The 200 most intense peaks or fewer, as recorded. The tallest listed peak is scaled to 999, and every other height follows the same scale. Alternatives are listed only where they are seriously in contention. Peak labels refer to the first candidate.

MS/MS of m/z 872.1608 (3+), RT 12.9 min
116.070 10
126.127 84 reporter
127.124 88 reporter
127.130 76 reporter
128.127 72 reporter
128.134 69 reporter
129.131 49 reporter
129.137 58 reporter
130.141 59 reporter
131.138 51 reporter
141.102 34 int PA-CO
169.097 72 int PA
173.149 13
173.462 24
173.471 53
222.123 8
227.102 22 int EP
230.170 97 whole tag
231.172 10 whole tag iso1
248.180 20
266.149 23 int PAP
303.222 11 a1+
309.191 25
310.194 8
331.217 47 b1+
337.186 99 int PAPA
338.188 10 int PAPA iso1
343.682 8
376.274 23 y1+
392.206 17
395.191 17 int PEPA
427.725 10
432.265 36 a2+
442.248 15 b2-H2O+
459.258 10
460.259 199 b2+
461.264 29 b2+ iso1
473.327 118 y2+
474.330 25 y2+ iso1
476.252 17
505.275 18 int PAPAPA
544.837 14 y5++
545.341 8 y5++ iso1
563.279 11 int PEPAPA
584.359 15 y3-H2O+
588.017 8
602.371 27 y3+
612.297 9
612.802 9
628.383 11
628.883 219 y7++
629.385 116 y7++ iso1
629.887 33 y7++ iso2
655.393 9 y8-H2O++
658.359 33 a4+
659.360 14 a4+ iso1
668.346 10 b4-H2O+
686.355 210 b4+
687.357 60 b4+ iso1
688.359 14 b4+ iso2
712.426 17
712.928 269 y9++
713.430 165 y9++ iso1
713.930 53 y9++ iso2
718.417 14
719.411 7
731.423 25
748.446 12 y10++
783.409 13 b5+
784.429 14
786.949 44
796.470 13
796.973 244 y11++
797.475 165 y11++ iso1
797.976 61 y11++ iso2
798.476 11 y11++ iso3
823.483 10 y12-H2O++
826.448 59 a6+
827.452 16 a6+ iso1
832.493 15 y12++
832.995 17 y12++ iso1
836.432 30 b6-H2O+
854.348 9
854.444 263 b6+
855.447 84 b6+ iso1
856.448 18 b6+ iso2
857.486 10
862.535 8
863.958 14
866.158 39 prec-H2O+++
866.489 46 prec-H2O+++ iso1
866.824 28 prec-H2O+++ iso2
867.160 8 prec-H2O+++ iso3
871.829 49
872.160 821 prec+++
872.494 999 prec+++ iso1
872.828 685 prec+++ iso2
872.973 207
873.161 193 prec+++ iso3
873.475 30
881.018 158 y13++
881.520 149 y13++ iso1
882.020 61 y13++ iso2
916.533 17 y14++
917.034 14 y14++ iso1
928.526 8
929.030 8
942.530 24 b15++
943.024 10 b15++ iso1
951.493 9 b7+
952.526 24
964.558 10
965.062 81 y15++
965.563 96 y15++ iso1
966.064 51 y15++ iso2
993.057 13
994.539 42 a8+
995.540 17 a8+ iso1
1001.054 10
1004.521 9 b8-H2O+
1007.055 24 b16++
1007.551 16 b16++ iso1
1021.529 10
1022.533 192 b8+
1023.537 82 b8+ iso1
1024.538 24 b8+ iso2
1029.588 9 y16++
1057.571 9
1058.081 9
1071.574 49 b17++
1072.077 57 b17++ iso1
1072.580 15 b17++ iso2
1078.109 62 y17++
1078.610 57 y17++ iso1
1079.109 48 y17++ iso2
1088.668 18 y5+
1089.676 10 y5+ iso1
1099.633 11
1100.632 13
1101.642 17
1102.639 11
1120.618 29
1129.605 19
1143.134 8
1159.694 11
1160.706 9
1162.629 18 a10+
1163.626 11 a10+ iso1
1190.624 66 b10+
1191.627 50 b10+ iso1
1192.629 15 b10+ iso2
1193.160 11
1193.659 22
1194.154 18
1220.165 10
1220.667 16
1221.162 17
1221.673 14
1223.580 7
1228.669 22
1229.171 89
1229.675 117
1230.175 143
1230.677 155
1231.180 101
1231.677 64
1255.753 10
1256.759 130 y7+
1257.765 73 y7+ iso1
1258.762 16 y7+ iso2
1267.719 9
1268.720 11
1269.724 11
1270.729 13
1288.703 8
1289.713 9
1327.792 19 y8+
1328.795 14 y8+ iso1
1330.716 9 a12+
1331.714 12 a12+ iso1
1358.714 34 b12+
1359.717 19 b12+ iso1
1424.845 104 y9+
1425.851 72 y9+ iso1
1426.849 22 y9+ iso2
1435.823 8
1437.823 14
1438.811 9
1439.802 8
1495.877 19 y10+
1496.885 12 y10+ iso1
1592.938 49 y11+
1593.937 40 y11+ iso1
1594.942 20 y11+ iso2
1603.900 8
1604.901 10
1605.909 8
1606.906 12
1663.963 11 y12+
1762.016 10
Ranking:
- [TMT6plex]-TEPEPAPAPAPAPAK[TMT6plex]EEPK[TMT6plex] (firm)
PTMs: a TMT 6/10/11-plex tag on the N-terminus, a TMT 6/10/11-plex tag on K15 and a TMT 6/10/11-plex tag on K19
Calculated mass: 2613.4623 Da
Intensity explained: 82%
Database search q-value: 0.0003
Protein match: Coronin (CTHT_0070970, G0SFI7)
Taxon: Chaetomium thermophilum

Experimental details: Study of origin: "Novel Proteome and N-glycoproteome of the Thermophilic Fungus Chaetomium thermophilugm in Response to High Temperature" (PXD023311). The biological material was derived from Thermochaetoides thermophila. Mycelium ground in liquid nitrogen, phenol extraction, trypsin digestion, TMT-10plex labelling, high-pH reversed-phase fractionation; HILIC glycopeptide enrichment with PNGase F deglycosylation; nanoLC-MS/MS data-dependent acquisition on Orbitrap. The sample: strain: CGMCC 3.17990; material: mycelium; medium: CCM medium; time: 3 days growth; temperature: 30, 50 and 55 °C mixed in one TMT set; fraction: 6. The proteins were cleaved with trypsin. Measured on Q Exactive Plus (HCD).